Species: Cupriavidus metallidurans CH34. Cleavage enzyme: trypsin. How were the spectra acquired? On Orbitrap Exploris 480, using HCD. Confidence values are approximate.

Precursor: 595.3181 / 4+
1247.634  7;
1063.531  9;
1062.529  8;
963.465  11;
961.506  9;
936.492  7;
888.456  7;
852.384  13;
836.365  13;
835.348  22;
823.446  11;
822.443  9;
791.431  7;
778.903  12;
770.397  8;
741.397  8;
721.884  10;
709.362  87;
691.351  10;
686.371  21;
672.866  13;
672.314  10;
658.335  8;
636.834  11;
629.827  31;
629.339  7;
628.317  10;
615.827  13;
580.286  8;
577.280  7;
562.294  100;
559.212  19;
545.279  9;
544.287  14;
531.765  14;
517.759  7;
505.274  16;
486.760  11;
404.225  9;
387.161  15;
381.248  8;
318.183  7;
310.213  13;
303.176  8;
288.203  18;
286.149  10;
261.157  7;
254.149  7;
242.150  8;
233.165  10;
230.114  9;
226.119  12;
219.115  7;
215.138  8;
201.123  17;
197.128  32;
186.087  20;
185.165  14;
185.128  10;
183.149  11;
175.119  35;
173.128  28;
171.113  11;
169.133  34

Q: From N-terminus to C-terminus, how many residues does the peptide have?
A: It has 21 residues.

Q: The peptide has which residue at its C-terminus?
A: Arginine (R)

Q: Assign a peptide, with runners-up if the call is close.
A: RDN[+0.9840]GDIYKVPVLANLFGTTQR (98%)

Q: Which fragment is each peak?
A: y1 = 175.12; y2 = 303.18; y3 = 404.23; y4 = 505.27; y5 = 562.29; y6 = 709.36; y7 = 822.44; y8 = 936.49; y20(3+) = 741.40; b3 = 387.16; b5 = 559.21; b7 = 835.35; b8 = 963.47; b9 = 1062.53; b9(2+) = 531.77; b10(2+) = 580.29; b11(2+) = 629.83; b12(2+) = 686.37; b13(2+) = 721.88; b14(2+) = 778.90; y2-NH3 = 286.15; y5-H2O = 544.29; y5-NH3 = 545.28; y6-H2O = 691.35; b14-NH3(2+) = 770.40; int. VP-CO = 169.13; int. LA = 185.13; int. AN = 186.09; int. VP = 197.13; int. TQ = 230.11; int. PVL = 310.21; int. LFG = 318.18; int. PVLA = 381.25; b9+i = 1063.53

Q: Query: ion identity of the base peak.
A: At m/z 562.294 the ion is y5, which denotes the last 5 residues (GTTQR), charge 1+.

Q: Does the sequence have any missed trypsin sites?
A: 2 missed: after R1 and K8.